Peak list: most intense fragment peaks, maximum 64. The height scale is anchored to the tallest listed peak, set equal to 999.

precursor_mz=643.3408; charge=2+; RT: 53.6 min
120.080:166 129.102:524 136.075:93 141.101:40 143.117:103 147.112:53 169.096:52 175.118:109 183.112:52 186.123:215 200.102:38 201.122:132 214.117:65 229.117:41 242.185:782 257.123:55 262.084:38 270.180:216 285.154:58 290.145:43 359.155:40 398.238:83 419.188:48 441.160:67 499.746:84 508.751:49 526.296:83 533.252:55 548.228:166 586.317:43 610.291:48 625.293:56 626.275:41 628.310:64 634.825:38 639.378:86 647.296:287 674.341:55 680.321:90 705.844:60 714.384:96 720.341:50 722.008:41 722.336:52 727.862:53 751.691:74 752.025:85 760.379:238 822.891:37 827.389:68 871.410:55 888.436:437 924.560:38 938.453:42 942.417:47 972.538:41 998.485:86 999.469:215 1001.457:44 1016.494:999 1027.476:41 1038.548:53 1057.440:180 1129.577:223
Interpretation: (cam)-VLQQLVEEDR
Reliability: moderate
Assignments: 175.118 (y1 +R), 290.145 (y2 +D), 419.188 (y3 +E), 548.228 (y4 +E), 647.296 (y5 +V), 760.379 (y6 +L), 888.436 (y7 +Q), 1016.494 (y8 +Q), 508.751 (y8(2+)), 1129.577 (y9 +L), 270.180 (b2 +(cam)-VL), 398.238 (b3 +Q), 526.296 (b4 +Q), 639.378 (b5 +L), 871.410 (y7-NH3), 998.485 (y8-H2O), 999.469 (y8-NH3), 499.746 (y8-H2O(2+)), 129.102 (a1), 242.185 (a2), 634.825 (p-NH3(2+)), 201.122 (internal VE-CO), 229.117 (internal VE), 257.123 (internal QQ)

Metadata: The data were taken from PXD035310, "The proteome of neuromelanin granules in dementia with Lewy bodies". Source organism: Homo sapiens. Cleaved with trypsin. Instrument: Orbitrap Fusion Lumos (fragmentation by HCD).